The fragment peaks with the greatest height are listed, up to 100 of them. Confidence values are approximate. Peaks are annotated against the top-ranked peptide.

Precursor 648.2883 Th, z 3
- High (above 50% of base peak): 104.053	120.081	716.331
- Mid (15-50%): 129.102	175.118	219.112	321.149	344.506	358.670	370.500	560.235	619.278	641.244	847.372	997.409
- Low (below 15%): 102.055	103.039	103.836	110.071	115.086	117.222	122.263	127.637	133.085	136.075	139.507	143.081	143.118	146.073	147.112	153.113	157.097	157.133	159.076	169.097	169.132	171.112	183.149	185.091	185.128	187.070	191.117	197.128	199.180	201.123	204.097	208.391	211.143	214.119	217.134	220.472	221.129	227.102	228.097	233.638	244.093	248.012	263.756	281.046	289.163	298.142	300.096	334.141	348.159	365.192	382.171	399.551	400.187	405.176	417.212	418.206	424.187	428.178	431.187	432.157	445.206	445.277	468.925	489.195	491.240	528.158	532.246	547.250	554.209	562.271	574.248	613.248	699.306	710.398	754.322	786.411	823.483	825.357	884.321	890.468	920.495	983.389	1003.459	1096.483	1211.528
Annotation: 102.055 imm E | 104.053 imm M | 120.081 imm F | 129.102 int(GV-CO) | 157.097 int(GV) | 157.133 int(IA-CO) | 159.076 int(AD-CO) | 175.118 y1 | 185.091 int(PS) | 185.128 int(IA) | 187.070 int(AD) | 191.117 int(AF-CO) | 219.112 int(AF) | 244.093 int(NE) | 289.163 y2 | 358.670 y6^2 | 400.187 y3-H2O | 418.206 y3 | 424.187 y7^2 | 428.178 int(PSNE) | 445.277 int(AFLI) | 528.158 b4 | 532.246 y4 | 554.209 int(C[+119.0041]AFL) | 613.248 a5 | 619.278 y5 | 641.244 b5 | 699.306 y6-NH3 | 716.331 y6 | 754.322 b6 | 825.357 b7 | 847.372 y7 | 997.409 b9 | 1003.459 y9 | 1096.483 b10
First choice: SC[+119.0041]AFLIADGVMPSNENR
Probability correct: 0.85
Molecular formula: C79H127N23O28S3 | Monoisotopic mass: 1941.8383 Da | Intensity explained: 54% | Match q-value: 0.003 | Neutral mass: 1941.843 Da

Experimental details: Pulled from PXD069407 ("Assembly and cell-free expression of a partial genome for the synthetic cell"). Sample details: material: cell-free expression reaction (PURE system); time: 16 h at 37 °C; extract: tryptic digest. Digestion enzyme: trypsin. Note that the instrument was Q Exactive.